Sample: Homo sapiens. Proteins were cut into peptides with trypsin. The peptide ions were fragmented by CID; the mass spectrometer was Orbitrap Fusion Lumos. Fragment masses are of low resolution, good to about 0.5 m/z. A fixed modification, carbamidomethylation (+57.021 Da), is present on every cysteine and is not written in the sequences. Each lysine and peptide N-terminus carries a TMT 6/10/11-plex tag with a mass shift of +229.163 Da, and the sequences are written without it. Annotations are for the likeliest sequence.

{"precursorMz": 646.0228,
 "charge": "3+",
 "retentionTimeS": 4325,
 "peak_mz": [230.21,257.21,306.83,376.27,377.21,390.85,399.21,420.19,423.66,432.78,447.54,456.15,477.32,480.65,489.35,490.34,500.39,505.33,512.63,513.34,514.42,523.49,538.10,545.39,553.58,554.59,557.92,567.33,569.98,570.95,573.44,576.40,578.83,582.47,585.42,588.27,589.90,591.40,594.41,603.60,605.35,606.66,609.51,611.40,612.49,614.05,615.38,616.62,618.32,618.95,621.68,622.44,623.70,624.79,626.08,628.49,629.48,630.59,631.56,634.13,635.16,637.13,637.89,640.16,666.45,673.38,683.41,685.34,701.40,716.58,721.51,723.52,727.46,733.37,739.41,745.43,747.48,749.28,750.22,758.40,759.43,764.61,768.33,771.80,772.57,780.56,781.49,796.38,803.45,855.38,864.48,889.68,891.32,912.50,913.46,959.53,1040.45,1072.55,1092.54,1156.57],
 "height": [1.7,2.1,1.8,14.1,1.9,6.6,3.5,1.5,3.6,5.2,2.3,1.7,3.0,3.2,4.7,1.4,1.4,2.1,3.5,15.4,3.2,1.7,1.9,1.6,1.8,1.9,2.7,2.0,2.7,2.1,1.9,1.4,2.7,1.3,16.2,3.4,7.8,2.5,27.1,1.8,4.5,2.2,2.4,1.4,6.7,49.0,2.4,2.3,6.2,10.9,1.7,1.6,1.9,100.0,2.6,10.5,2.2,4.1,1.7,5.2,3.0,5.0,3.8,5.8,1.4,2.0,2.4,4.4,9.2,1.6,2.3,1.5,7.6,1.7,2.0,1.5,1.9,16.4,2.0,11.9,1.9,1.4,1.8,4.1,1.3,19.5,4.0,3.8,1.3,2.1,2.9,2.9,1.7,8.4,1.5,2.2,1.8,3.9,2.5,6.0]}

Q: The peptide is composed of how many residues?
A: Residue count: 14.

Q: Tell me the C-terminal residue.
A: K = lysine.

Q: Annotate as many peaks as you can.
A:
376.27,y1+
513.34,y2+
257.21,y2++
612.49,y3+
780.56,y5+
589.90,y9++
796.38,y13++
588.27,b3+
701.40,b4+
758.40,b5+
855.38,b6+
912.50,b7+
505.33,b8++
1156.57,b9+
578.83,b9++
594.41,y3-H2O+
377.21,y1+ isotope
514.42,y2+ isotope
759.43,b5+ isotope
781.49,y5+ isotope
913.46,b7+ isotope

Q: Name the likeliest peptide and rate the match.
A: DGWLGPGPM(+15.99)PAVHK
Probability correct: 99%
Competing matches: none

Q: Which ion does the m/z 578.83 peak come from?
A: The peak at m/z 578.83 is the ion b9++, which here means the first 9 residues (DGWLGPGPM), charge 2+.

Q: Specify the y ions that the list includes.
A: y1, y2, y3, y5, y9 and y13.